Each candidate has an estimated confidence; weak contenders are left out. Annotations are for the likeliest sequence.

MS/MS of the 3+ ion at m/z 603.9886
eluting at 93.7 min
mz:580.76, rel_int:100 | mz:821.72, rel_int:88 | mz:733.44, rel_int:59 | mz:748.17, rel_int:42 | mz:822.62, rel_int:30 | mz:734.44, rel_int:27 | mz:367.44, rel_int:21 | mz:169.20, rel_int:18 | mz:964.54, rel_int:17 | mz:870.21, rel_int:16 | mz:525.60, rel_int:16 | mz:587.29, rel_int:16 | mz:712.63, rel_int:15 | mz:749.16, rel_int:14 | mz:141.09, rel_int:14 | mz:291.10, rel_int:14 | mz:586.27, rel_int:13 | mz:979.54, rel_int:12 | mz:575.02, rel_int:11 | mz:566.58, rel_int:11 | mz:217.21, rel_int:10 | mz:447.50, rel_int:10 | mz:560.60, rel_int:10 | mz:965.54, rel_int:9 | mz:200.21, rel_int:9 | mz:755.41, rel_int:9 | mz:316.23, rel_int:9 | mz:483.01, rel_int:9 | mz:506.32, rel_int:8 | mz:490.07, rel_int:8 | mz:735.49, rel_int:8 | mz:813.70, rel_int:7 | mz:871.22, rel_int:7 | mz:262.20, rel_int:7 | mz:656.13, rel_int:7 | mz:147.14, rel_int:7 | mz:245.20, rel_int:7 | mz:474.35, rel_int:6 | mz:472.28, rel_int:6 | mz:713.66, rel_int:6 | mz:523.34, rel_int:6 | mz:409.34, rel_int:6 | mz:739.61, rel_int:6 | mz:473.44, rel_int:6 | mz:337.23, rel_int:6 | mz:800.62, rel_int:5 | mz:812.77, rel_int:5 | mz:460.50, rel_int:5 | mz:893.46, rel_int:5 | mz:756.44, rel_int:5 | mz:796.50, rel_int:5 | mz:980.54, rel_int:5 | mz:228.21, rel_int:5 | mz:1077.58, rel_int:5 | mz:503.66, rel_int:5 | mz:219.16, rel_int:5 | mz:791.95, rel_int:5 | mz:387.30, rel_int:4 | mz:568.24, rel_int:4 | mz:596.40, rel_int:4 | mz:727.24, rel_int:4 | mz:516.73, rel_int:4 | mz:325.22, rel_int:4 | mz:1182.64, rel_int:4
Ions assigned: no ion series assigned
Rank 1: no reliable match
Precursor neutral mass: 1808.944 Da

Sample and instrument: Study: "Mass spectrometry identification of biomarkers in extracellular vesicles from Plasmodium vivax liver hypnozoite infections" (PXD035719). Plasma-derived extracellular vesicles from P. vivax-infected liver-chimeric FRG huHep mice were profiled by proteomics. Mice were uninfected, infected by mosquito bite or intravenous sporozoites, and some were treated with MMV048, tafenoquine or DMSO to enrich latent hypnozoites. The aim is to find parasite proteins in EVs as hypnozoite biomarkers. Digestion enzyme: trypsin. Spectra were acquired by HCD fragmentation; the instrument was Orbitrap Fusion Lumos. MS2 resolution: low (0.5 m/z tolerance).